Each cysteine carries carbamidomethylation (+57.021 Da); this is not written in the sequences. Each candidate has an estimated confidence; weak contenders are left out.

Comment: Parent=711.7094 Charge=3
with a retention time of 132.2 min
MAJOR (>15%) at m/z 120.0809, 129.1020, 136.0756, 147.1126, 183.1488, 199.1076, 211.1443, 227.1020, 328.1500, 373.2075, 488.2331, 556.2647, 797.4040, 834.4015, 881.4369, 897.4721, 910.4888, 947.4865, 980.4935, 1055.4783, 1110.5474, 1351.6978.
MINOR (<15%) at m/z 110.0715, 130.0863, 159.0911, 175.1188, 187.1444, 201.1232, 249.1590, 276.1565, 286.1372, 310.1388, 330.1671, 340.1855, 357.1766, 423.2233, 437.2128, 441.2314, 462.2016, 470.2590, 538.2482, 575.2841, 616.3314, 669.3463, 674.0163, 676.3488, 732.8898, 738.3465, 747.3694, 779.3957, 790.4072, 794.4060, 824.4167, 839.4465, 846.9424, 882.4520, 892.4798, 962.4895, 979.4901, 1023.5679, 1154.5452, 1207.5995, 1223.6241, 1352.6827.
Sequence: LPETIDLGALYLSMKDPEK - 99%
Modified residues: none
Elemental formula: C96H157N21O31S
Error: -0.5 ppm
Backbone bonds with an ion: 18 of 18
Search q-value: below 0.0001
Protein match: Pleckstrin (Plek, Q9JHK5)
Location: 120-138
Species: Mus musculus
Order taken from the database: none
Interpreted peaks: {"y_1-H2O": 129.1020, "y_1-NH3": 130.0863, "Imm-Y": 136.0756, "y_1": 147.1126, "a_2": 183.1488, "int PE-CO": 199.1076, "int LS": 201.1232, "b_2": 211.1443, "int PE": 227.1020, "y_2": 276.1565, "int DLG": 286.1372, "int PET-H2O": 310.1388, "int PET": 328.1500, "int TID": 330.1671, "b_3": 340.1855, "int DLGA": 357.1766, "y_3": 373.2075, "b_4-H2O": 423.2233, "b_4": 441.2314, "int SMKD": 462.2016, "y_4": 488.2331, "int PETID": 556.2647, "y_5": 616.3314, "b_6": 669.3463, "y_18+++": 674.0163, "y_12++": 676.3488, "y_13++": 732.8898, "y_6": 747.3694, "y_14++": 790.4072, "y_7": 834.4015, "b_8": 839.4465, "y_15++": 846.9424, "b_9-H2O": 892.4798, "y_16++": 897.4721, "b_9": 910.4888, "y_8": 947.4865, "b_10": 1023.5679, "y_9": 1110.5474, "y_10": 1223.6241, "y_12": 1351.6978}

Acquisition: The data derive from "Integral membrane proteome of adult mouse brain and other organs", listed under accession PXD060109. The sample analysed here came from Mus musculus. Sample details: genotype: wild type; material: spleen; extract: integral membrane fraction (carbonate-extracted); time: adult. Digestion was done with trypsin.